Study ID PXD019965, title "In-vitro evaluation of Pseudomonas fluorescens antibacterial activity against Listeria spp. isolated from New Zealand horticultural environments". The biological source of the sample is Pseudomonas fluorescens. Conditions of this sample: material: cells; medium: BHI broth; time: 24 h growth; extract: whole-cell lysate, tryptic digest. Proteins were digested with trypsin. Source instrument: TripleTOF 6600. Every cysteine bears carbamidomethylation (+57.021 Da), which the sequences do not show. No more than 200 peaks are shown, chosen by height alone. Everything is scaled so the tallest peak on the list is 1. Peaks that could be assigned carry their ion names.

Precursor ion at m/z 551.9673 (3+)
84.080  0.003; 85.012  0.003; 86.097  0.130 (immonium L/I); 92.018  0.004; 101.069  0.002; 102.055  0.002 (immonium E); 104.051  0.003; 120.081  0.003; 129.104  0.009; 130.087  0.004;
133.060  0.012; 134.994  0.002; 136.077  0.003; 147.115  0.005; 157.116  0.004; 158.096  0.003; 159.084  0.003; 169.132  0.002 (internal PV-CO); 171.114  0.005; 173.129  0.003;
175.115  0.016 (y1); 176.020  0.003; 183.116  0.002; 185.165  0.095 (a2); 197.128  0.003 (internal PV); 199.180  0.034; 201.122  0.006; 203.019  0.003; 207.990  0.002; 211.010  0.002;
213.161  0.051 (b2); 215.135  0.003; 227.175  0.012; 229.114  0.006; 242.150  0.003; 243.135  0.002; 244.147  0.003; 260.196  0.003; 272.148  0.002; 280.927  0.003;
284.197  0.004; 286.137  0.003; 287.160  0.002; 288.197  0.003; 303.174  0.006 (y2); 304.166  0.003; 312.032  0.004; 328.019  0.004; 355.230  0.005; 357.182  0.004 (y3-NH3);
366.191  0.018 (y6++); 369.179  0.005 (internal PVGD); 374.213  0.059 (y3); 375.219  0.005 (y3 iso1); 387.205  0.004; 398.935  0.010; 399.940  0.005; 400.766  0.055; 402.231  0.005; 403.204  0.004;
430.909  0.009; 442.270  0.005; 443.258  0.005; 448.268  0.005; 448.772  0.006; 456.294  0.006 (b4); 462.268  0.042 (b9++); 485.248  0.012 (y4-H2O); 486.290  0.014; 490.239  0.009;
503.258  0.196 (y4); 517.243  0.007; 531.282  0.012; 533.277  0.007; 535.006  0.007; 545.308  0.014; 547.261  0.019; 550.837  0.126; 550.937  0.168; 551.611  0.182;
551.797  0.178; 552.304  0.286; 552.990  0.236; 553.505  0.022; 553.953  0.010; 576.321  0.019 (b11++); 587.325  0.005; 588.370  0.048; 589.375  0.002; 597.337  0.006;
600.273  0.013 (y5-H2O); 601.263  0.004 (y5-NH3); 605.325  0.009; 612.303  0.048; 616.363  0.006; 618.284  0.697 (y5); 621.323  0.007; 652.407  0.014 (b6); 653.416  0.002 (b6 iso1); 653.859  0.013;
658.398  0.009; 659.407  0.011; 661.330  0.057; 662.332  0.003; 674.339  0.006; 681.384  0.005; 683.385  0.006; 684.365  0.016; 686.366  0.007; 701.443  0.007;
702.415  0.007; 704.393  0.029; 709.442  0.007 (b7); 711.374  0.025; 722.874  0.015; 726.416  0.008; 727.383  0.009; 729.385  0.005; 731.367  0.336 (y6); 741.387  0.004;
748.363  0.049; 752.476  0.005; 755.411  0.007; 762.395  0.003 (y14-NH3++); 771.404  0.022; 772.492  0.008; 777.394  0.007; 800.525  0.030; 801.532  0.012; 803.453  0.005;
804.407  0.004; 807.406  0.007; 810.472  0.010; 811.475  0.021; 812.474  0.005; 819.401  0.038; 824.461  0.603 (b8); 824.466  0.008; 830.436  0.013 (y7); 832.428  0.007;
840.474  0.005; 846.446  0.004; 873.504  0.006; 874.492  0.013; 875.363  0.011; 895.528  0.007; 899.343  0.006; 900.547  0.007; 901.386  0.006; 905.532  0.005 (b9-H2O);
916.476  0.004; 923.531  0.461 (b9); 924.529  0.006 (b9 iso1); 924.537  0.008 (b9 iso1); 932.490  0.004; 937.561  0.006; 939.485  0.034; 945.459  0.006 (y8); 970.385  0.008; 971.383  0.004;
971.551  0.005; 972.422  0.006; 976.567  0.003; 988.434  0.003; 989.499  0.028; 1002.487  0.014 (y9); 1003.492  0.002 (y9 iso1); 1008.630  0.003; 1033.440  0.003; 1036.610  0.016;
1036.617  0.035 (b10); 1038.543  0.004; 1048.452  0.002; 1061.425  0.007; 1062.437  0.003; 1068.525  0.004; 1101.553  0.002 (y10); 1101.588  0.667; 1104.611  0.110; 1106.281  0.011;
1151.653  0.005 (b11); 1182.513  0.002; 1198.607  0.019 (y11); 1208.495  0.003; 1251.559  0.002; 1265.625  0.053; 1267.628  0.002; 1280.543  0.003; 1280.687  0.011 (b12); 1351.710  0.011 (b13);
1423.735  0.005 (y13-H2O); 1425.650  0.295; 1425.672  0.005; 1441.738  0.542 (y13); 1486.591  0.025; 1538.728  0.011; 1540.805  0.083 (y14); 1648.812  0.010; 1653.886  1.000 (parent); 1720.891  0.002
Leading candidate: LVSRPVGDVLDEAQR (confidence 99%)
Formula: C70H120N22O24
Mass error: -2.7 ppm
Intensity explained: 56%
Cleavages seen: 13 of 14
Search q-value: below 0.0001
Species: Pseudomonas fluorescens